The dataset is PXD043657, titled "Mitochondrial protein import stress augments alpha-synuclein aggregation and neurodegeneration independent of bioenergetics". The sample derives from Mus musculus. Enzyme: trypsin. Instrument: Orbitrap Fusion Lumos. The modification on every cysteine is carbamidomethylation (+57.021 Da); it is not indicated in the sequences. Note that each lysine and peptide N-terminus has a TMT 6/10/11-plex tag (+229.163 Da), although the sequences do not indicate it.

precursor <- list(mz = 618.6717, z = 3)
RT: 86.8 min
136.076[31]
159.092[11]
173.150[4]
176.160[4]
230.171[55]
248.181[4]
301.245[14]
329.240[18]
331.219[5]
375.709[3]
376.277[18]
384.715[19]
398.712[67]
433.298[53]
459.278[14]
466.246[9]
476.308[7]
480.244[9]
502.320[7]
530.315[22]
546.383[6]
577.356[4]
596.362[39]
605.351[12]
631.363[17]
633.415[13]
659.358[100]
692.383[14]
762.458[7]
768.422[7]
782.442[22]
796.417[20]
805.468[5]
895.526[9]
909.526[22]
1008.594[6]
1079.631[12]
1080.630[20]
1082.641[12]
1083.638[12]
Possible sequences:
1. TQAEHYLWYGK	99%
Protein match: Advillin (Avil, O88398)
Residues: 547-557
Species: Mus musculus
Measured neutral mass: 1852.993 Da
Order not fixed by the main ion series: none
Assignments: 136.076 (imm(Y)) | 159.092 (imm(W)) | 230.171 (whole tag) | 331.219 (b1) | 376.277 (y1) | 398.712 (b5++) | 433.298 (y2) | 459.278 (b2) | 480.244 (b6++) | 502.320 (a3) | 530.315 (b3) | 596.362 (y3) | 631.363 (a4) | 659.358 (b4) | 768.422 (a5) | 782.442 (y4) | 796.417 (b5) | 895.526 (y5)
Probable co-eluting peptide: VFESIGK [z=2] - 476.308 (b2) | 546.383 (y3) | 605.351 (b3) | 633.415 (y4) | 692.383 (b4) | 762.458 (y5) | 805.468 (b5) | 909.526 (y6)